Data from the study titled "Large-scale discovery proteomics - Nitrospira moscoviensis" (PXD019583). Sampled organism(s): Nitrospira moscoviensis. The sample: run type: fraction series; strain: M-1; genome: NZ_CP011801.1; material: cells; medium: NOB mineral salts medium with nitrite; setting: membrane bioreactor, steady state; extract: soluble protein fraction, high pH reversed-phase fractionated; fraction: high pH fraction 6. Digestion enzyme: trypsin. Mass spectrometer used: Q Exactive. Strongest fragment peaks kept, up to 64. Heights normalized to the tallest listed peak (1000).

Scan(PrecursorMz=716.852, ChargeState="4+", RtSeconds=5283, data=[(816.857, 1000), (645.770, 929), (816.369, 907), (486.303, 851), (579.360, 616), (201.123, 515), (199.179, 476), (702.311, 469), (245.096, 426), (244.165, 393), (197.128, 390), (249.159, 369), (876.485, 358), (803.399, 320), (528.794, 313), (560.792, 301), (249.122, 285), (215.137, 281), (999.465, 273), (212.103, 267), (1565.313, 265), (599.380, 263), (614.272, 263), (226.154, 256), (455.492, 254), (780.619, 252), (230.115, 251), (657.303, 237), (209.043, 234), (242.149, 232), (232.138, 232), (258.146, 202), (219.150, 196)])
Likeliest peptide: GRWEM(ox)AHYQDLLDIPM(ox)YNIPTIR (90%)
Modified residues: oxidation on M5 and oxidation on M16
Elemental formula: C128H194N34O37S2
Theoretical neutral mass: 2863.3786 Da
Bonds covered: 7 of 22
Source protein: Putative Tn7-like transposition protein C (NITMOv2_0118, A0A0K2G6J0)
Protein positions: 14-36
Taxon: Nitrospira moscoviensis
Precursor neutral mass: 2863.379 Da
Residues the ladder does not order: G1-D10, L12-D13, P15-M16, Y17-N18, P20-R23
Fragment matches:
b10²⁺: 645.770
b13²⁺: 816.369
y4: 486.303
b11²⁺: 702.311
y7: 876.485
y9-CH4SO²⁺: 528.794
y9²⁺: 560.792
y5: 599.380